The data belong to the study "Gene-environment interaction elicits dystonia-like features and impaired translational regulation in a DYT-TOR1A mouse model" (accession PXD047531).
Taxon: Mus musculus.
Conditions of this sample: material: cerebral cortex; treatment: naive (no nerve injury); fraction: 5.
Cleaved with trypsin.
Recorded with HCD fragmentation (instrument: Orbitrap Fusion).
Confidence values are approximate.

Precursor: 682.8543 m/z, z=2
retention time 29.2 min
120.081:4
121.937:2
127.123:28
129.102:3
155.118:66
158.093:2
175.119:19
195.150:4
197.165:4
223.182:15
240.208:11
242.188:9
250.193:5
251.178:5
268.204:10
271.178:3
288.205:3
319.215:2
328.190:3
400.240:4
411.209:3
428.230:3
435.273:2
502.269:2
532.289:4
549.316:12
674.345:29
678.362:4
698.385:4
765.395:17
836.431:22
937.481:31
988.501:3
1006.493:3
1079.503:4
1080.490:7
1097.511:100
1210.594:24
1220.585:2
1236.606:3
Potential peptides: {"[Delta:H(2)C(2)]-KIC[Carbamidomethyl]TASENFLR": "90%"}
Modified residues: an acetaldehyde adduct on the N-terminus and carbamidomethylation on C3 | Calculated monoisotopic mass: 1363.6918 Da | Matched intensity: 87% | Organism: Mus musculus | Stretches of unproven order: none
Identified fragments: y1 at 175.119, y2 at 288.205, y3 at 435.273, y4 at 549.316, y5 at 678.362, y6 at 765.395, y7 at 836.431, y8 at 937.481, y9 at 1097.511, y10 at 1210.594, b1 at 155.118, b2 at 268.204, b3 at 428.230, y1-NH3 at 158.093, y2-NH3 at 271.178, y4-NH3 at 532.289, y9-H2O at 1079.503, y9-NH3 at 1080.490, b2-H2O at 250.193, b2-NH3 at 251.178, b3-NH3 at 411.209, a1 at 127.123, a2 at 240.208, a3 at 400.240, precursor-NH3(2+) at 674.345, imm(F) at 120.081